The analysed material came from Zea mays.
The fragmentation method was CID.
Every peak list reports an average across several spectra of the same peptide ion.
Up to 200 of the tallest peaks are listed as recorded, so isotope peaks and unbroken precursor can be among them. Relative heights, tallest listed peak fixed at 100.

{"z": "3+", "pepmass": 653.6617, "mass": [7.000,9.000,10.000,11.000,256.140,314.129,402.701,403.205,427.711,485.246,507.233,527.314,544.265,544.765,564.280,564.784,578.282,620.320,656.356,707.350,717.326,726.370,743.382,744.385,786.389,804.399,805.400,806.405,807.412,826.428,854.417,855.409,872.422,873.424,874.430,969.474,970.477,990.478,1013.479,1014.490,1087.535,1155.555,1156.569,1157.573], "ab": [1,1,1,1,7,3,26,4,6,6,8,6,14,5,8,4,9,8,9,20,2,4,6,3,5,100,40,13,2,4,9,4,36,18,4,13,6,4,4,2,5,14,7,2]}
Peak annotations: [(804.399, "y(8)+"), (805.400, "y(8)+ 13C"), (872.422, "b(8)+"), (402.701, "y(8)++"), (707.350, "y(7)+"), (873.424, "b(8)+ 13C"), (544.265, "y(10)++"), (1155.555, "b(10)+"), (806.405, "y(8)+ 13C2"), (969.474, "b(9)+"), (578.282, "b(10)++"), (854.417, "b(8)-H2O+"), (656.356, "b(6)+"), (620.320, "y(6)+"), (507.233, "y(5)+"), (1156.569, "b(10)+ 13C"), (743.382, "b(7)+"), (970.477, "b(9)+ 13C"), (485.246, "b(9)++"), (427.711, "b(8)-H2O++"), (527.314, "b(5)+"), (786.389, "y(8)-H2O+"), (544.765, "y(10)++ 13C"), (1087.535, "y(10)+"), (403.205, "y(8)++ 13C"), (726.370, "b(7)-NH3+"), (990.478, "y(9)+"), (855.409, "b(8)-NH3+"), (874.430, "b(8)+ 13C2"), (744.385, "b(7)+ 13C"), (314.129, "SEP internal"), (1157.573, "b(10)+ 13C2"), (807.412, "y(8)+ 13C3")]
Likeliest peptide: GKLDLESEPWPSISDSAK - very high, 99%
Modified residues: none
Elemental formula: C86H135N21O31
Share of listed intensity explained: 93%